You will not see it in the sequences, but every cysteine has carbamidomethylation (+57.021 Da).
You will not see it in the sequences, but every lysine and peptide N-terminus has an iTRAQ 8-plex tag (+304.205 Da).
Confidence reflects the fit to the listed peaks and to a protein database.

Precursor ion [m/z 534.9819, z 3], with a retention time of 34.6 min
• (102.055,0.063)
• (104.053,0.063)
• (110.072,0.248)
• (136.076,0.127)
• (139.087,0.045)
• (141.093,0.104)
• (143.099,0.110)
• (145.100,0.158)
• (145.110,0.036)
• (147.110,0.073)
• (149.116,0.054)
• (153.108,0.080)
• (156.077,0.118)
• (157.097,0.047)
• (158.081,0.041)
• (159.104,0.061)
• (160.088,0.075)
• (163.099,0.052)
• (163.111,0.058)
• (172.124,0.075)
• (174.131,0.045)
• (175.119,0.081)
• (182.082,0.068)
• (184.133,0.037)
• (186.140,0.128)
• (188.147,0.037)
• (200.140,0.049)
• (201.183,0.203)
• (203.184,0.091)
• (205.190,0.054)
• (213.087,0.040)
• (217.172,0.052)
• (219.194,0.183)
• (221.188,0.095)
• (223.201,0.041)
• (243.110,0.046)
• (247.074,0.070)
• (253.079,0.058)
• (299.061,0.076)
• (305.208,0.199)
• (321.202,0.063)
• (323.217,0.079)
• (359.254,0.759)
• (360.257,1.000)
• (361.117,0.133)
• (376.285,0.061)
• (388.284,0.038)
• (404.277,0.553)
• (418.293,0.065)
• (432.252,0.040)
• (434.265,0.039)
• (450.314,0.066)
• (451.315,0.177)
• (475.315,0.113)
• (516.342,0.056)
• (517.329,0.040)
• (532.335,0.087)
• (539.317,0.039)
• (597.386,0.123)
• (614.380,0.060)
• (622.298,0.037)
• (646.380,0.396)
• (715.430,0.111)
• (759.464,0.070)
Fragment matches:
182.08: y1 +Y
614.38: y2 +K
715.43: y3 +T
404.28: b1 +V
475.32: b2 +A
532.34: b3 +G
646.38: b4 +N
759.46: b5 +L
376.29: a1
243.11: internal AGN
102.06: Imm-E
136.08: Imm-Y
Proposed sequence: VAGNLETKY
Chance of being right: 99%
Modified residues: only the fixed ones | Monoisotopic mass: 1601.9238 Da | Share of listed intensity explained: 23% | Bonds covered: 8 of 8 | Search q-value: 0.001 | Organism: Penaeus vannamei | Observed mass: 1601.924 Da | Residues whose order the peaks leave open: none

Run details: Taxon: Penaeus vannamei. Experimental condition: material: hepatopancreas; treatment: white spot syndrome virus infection; time: 12 h post infection. Proteolysis: trypsin. The spectra were recorded on Q Exactive HF.